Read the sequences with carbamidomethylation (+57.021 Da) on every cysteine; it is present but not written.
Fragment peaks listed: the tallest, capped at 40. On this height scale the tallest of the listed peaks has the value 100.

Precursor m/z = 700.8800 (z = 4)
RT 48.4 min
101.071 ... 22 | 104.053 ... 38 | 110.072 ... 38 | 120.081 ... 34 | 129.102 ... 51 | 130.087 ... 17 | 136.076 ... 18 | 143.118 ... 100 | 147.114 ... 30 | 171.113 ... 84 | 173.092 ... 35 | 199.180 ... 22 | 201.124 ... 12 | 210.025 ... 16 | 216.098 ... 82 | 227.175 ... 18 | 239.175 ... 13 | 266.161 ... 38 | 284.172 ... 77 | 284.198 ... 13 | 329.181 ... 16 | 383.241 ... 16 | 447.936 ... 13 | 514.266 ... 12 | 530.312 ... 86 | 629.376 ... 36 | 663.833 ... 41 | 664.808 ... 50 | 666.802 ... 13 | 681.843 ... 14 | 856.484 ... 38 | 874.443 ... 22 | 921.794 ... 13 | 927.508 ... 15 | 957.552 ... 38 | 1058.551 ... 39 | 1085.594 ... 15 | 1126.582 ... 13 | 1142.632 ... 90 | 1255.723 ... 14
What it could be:
* VAILDDKTAMVTASQLGQTNLVFVHK as its M+1 isotope (low, 50%)
* VAILDDKTAMVTASQ(+0.98)LGQTNLVFVHK (low, 40%)
The extra dalton could be deamidation or an isotope peak.
Protein: Nuclear pore membrane glycoprotein 210-like (NUP210L, Q5VU65); Residues: 311-336; Organism: Homo sapiens
Annotation, assuming the first: 147.114 [y1], 284.172 [y2], 383.241 [y3], 530.312 [y4], 629.376 [y5], 957.552 [y8], 1085.594 [y9], 1142.632 [y10], 1255.723 [y11], 171.113 [b2], 284.198 [b3], 856.484 [b8], 927.508 [b9], 1058.551 [b10], 129.102 [y1-H2O], 130.087 [y1-NH3], 266.161 [y2-H2O], 1126.582 [b22-H2O 2+], 143.118 [a2], 173.092 [int(TA)], 199.180 [int(IL-CO)], 201.124 [int(VT)], 216.098 [int(SQ)], 227.175 [int(IL)], 329.181 [int(SQL)], 101.071 [imm(Q)], 104.053 [imm(M)], 110.072 [imm(H)], 120.081 [imm(F)]

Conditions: The sample was obtained from Homo sapiens. Conditions of this sample: material: ejaculated spermatozoa. Digested with trypsin. Ions fragmented via HCD.